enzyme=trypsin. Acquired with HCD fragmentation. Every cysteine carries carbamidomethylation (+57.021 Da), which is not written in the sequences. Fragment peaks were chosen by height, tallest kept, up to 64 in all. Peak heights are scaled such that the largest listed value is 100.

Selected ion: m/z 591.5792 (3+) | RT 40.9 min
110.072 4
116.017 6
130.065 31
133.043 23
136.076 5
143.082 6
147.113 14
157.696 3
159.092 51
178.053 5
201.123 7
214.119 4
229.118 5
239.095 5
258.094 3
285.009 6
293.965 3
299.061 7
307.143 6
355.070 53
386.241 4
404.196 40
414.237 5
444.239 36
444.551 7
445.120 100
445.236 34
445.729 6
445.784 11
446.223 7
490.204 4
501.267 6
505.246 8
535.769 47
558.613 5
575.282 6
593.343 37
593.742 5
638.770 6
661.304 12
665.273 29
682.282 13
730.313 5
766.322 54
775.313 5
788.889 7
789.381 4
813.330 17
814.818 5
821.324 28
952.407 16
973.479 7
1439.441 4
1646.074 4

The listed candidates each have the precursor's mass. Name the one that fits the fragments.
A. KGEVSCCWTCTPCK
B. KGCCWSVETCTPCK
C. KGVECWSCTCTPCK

A
Tally of matched b and y ions: 11 for A, 6 for B and 7 for C.

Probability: 0.99
Fragment ions:
y1: 147.113
y2: 307.143
y3: 404.196
y4: 505.246
y5: 665.273
y6: 766.322
y7: 952.407
b4: 414.237
b5: 501.267
b6: 661.304
b7: 821.324
a4: 386.241
immonium C(cam): 133.043
immonium W: 159.092